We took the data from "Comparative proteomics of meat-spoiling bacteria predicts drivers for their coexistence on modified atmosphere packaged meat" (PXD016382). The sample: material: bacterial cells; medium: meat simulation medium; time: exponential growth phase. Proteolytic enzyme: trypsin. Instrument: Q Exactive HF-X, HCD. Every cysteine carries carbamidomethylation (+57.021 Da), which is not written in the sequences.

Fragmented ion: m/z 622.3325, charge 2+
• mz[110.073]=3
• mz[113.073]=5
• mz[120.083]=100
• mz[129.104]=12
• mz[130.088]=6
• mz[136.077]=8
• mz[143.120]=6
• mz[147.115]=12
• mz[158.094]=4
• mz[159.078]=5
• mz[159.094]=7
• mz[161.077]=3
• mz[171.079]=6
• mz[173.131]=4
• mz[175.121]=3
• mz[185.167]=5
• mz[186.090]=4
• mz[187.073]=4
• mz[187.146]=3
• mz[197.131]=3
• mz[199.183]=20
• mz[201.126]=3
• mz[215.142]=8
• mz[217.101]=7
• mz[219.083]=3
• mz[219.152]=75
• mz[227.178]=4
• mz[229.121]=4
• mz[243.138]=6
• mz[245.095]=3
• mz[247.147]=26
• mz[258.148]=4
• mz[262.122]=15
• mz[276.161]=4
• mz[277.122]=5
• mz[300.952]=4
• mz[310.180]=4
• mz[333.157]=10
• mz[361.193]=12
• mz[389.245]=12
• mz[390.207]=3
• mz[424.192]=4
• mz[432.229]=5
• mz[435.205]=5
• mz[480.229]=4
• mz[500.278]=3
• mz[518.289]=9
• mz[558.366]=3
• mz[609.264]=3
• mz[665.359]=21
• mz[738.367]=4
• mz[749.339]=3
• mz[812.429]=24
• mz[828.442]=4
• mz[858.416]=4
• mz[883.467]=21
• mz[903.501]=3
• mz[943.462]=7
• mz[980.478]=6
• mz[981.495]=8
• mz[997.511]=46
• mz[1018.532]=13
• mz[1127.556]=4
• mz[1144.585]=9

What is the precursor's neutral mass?
The neutral mass is 1242.650 Da, from (m/z − 1.00728) × 2.

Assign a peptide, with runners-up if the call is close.
VFNAFFELEK (99%)

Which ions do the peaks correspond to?
  147.115 y1
  276.161 y2
  389.245 y3
  518.289 y4
  665.359 y5
  812.429 y6
  883.467 y7
  997.511 y8
  1144.585 y9
  247.147 b2
  361.193 b3
  432.229 b4
  129.104 y1-H2O
  130.088 y1-NH3
  258.148 y2-H2O
  500.278 y4-H2O
  980.478 y8-NH3
  1127.556 y9-NH3
  219.152 a2
  158.094 internal NA-CO
  186.090 internal NA
  215.142 internal EL-CO
  243.138 internal EL
  262.122 internal FN
  277.122 internal FE
  333.157 internal FNA
  390.207 internal FEL
  424.192 internal FFE
  480.229 internal FNAF
  120.083 imm. F

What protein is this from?
Iron-containing alcohol dehydrogenase family protein (RAK27_03420, A0AAW9JQE3, Carnobacterium maltaromaticum), residues 349 to 358.

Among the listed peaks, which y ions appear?
y1, y2, y3, y4, y5, y6, y7, y8 and y9.

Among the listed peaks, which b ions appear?
b2, b3 and b4.

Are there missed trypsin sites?
No.